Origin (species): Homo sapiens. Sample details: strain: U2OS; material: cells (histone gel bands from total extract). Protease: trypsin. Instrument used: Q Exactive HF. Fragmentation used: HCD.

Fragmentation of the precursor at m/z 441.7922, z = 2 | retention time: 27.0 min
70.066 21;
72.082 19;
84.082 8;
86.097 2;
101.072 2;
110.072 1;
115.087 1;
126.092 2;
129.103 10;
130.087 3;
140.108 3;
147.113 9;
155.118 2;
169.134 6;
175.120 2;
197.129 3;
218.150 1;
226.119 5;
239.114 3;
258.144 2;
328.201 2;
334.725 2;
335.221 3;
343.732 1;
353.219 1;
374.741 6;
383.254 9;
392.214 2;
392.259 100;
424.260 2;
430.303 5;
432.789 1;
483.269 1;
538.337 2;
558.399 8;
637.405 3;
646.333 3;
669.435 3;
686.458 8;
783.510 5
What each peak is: 392.259: y6++ | 70.066: Imm-P | 72.082: Imm-V | 129.103: y1-H2O | 147.113: y1 | 686.458: y5 | 84.082: Imm-K-NH3 | 558.399: y4 | 169.134: a2 | 783.510: y6 | 430.303: y3 | 226.119: internal PQ | 197.129: b2 | 335.221: y5-NH3++ | 669.435: y5-NH3 | 637.405: b5 | 130.087: y1-NH3 | 101.072: Imm-Q | 538.337: internal PQKK(prop) | 343.732: y5++ | 432.789: precursor-H2O++
Leading candidate: VPQKK(prop)VK
Chance of being right: 0.85
Also possible: something else [0.15]
Calculated mass: 881.5698 Da
Error: +0.0 ppm
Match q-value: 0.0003
Source protein: Nucleophosmin (NPM1, P06748)
Residues: 151-157
Measured neutral mass: 881.570 Da
Order taken from the database: none